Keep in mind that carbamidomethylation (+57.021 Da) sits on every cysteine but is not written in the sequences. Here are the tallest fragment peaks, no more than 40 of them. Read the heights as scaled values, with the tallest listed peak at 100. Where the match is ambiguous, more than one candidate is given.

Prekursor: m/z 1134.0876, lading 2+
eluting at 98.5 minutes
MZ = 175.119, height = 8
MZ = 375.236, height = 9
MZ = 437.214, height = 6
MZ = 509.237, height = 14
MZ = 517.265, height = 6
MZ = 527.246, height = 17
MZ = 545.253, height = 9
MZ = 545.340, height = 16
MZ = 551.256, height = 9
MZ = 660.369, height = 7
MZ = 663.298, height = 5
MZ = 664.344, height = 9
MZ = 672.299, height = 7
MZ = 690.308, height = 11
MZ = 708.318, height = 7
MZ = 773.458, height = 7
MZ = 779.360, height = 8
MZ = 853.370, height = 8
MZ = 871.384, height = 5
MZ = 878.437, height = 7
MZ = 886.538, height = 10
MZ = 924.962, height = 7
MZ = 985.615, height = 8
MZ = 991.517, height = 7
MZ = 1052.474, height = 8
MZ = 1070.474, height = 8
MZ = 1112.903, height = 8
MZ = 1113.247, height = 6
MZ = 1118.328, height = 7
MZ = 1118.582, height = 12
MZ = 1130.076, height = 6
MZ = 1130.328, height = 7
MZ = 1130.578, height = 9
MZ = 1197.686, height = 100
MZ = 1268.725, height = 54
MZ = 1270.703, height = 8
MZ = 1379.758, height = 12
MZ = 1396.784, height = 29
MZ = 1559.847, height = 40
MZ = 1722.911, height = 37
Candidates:
#1 GTTEGVYYQAPDVLLDAVTVR [0.99]
Formula: C101H159N25O34; Monoisotopic mass: 2266.1481 Da; Share of listed intensity explained: 75%; Bonds covered: 12 of 20; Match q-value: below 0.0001; Source protein: Basement membrane-specific heparan sulfate proteoglycan core protein (LAMA1, F1MEG3); Location: 1192-1212; Taxon: Bos taurus; Observed mass: 2266.161 Da
Labelled peaks:
175.119 → y1
375.236 → y3
517.265 → a6
527.246 → b6-H2O
545.253 → b6
545.340 → y5
660.369 → y6
690.308 → b7-H2O
708.318 → b7
773.458 → y7
853.370 → b8-H2O
871.384 → b8
886.538 → y8
985.615 → y9
1052.474 → b10-H2O
1070.474 → b10
1197.686 → y11
1268.725 → y12
1379.758 → y13-NH3
1396.784 → y13
1559.847 → y14
1722.911 → y15

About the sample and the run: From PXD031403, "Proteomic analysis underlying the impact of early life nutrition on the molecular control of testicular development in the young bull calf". Sample organism: Bos taurus. The proteins underwent trypsin digestion. Note that the data were acquired on Q Exactive with HCD fragmentation.